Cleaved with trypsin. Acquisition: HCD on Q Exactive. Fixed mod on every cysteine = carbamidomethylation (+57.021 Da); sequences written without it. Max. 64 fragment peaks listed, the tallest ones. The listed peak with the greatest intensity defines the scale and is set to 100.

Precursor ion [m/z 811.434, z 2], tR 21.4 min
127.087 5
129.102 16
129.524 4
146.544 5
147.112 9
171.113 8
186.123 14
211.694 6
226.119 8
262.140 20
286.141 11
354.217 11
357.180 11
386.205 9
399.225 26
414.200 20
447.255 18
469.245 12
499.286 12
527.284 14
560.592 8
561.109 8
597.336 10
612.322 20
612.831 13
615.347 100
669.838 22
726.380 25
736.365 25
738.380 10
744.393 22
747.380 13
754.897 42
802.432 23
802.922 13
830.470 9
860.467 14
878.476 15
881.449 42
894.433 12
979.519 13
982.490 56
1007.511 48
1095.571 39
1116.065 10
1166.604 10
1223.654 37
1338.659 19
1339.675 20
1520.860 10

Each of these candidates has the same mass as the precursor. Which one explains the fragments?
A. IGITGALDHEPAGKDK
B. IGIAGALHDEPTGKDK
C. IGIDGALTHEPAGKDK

It is C, IGIDGALTHEPAGKDK. Series b and y, matched ions: 14 for A, 9 for B and 21 for C.

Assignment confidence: secure
Assignments: 147.112 -> y1; 262.140 -> y2; 447.255 -> y4; 615.347 -> y6; 744.393 -> y7; 881.449 -> y8; 982.490 -> y9; 1095.571 -> y10; 1166.604 -> y11; 1223.654 -> y12; 612.322 -> y12 2+; 1338.659 -> y13; 669.838 -> y13 2+; 726.380 -> y14 2+; 754.897 -> y15 2+; 171.113 -> b2; 399.225 -> b4; 527.284 -> b6; 878.476 -> b9; 1007.511 -> b10; 738.380 -> b15 2+; 129.102 -> y1-H2O; 597.336 -> y6-H2O; 860.467 -> b9-H2O; 499.286 -> a6; 979.519 -> a10; 802.432 -> precursor-H2O 2+; 802.922 -> precursor-NH3 2+; 186.123 -> GK internal; 226.119 -> PAG internal; 286.141 -> GID internal; 354.217 -> PAGK internal; 357.180 -> IDGA internal; 469.245 -> PAGKD internal